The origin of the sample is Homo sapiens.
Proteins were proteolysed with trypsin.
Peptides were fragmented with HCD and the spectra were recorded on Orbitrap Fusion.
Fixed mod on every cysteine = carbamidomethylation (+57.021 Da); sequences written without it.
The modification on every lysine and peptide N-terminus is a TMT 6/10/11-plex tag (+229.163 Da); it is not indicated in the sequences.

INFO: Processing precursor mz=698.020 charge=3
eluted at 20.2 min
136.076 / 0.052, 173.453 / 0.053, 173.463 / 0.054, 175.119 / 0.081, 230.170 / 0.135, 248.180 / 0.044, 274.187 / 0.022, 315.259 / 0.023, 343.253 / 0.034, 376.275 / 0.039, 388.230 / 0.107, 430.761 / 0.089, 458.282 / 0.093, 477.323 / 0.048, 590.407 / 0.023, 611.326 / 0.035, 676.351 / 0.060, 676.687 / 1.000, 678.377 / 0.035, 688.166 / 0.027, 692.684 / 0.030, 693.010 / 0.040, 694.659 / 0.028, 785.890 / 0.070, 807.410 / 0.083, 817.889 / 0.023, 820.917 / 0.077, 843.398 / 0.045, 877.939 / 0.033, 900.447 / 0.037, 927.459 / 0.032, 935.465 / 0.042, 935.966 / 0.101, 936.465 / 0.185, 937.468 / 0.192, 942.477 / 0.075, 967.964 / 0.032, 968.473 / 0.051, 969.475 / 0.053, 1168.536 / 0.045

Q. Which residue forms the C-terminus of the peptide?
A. Arginine, R.

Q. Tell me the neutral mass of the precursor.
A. 2091.038 Da = 3 × (m/z − 1.00728).

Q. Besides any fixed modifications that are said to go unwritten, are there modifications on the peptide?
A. Yes, report oxidation on M7 and deamidation on N10.

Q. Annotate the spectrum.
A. y1 +R (175.119) | y2 +V (274.187) | y3 +N (388.230) | y5++ +KN(deam) (430.761) | y11++ (817.889) | b1 +I (343.253) | b2 +D (458.282) | b5 +YGE (807.410) | y11-CH4SO++ (785.890) | b8-CH4SO (1168.536) | a1 (315.259) | prec-CH4SO+++ (676.687) | Imm-Y (136.076) | whole tag (230.170)

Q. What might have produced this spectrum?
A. IDYGEYM(ox)DKN(deam)NVR - 0.95

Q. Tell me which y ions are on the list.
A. y1, y2, y3, y5 and y11.